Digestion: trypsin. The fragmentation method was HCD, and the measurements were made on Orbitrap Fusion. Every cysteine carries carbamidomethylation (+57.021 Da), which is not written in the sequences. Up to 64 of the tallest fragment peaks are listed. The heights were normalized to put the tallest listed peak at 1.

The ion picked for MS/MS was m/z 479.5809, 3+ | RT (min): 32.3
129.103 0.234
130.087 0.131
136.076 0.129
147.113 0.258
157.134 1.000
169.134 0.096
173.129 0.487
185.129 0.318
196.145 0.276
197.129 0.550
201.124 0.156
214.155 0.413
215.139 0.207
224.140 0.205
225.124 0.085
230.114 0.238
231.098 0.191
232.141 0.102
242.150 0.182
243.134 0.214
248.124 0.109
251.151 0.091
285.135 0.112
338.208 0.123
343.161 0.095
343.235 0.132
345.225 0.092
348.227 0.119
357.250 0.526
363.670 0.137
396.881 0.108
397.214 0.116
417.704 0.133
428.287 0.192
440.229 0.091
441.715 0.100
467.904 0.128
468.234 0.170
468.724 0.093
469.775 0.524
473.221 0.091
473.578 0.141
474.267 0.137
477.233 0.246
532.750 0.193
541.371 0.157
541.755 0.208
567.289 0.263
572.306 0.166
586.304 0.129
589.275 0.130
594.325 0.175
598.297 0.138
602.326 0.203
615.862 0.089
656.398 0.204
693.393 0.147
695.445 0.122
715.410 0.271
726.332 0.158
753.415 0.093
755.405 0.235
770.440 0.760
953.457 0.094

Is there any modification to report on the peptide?
Negative.

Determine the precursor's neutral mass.
Mass (neutral) 1435.721 Da, computed as (m/z − 1.00728) × 3.

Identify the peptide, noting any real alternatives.
QLLEAGVHFGHQT, 99%

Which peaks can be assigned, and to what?
214.155: a2, 224.140: b2-H2O, 225.124: b2-NH3, 230.114: y2-H2O, 231.098: y2-NH3, 242.150: b2, 248.124: y2, 338.208: b3-NH3, 363.670: y6²⁺, 441.715: y8²⁺, 468.724: y9-NH3²⁺, 473.578: precursor-H2O³⁺, 477.233: y9²⁺, 532.750: y10-H2O²⁺, 541.755: y10²⁺, 586.304: b11-H2O²⁺, 589.275: y5, 594.325: b6-H2O, 598.297: y11²⁺, 693.393: b7-H2O, 726.332: y6, 953.457: y9

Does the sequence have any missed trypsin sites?
None present.